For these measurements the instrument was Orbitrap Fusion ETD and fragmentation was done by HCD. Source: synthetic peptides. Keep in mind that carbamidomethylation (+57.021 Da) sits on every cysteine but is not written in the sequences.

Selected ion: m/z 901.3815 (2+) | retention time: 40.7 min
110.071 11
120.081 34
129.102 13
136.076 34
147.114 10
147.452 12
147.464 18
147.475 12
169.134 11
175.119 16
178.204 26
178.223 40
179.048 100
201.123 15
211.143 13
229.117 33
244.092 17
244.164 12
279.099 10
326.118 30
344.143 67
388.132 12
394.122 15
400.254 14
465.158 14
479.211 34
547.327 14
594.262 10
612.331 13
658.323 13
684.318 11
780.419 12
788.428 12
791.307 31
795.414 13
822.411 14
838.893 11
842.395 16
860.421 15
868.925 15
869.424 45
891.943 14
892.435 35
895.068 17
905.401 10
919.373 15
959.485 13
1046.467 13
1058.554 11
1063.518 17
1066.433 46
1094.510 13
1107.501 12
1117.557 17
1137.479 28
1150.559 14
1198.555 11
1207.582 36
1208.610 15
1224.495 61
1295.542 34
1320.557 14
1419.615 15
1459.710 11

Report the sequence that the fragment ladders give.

Since the precursor at m/z 901.3815 has charge 2+, its neutral mass is 1800.748 Da.

y fragments, read from the C-terminus, starting with one water and one proton (19.018):
y1 179.048: +160.030 = C(+57.02)
y2 326.118: +147.070 = F
y? 791.307: +465.189 = an open gap
y? 919.373: +128.066 = Q
y? 1066.433: +147.060 = F
y? 1137.479: +71.046 = A
y? 1224.495: +87.016 = S
y? 1295.542: +71.047 = A
The whole peptide (MH+) lies 506.21 above the last y ion, matching an open gap

The b series is read from the N-terminus and starts from a proton (1.007):
b2 229.117: +228.110 = a gap (could be D + L/I, or E + V, or M + P, in either order)
b3 344.143: +115.026 = D
b? 1320.557: +976.414 = an open gap
b? 1419.615: +99.058 = V
How far from the last b ion to MH+ minus water? 364.13 = an open gap

The complement of y 1295.542 lies 163.08 from b 344.143: Y
The complement of y 791.307 lies 309.10 from b 1320.557: an open gap
The complement of y 326.118 lies 57.03 from b 1419.615: G

These steps get as far as {228.110}DYASAFQ{309.10}VGFC, leaving the gaps open.

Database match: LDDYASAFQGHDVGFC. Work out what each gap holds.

- LD: calculated 228.111, observed 228.110
- GHD: calculated 309.107, observed 309.10
Peptide mass: 1800.741 Da (calculated).

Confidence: 99%
Fragment matches:
y1+	179.048
b3+	344.143
y11+	1224.495
y9+	1066.433
y12+	1295.542
imm F	120.081
imm Y	136.076
b2+	229.117
y7+	791.307
y2+	326.118
y10+	1137.479
y8+	919.373
b13+	1419.615
a2+	201.123
internal DDY	394.122
internal DDYA	465.158
b12+	1320.557
imm H	110.071
b11-H2O++	594.262
internal DY	279.099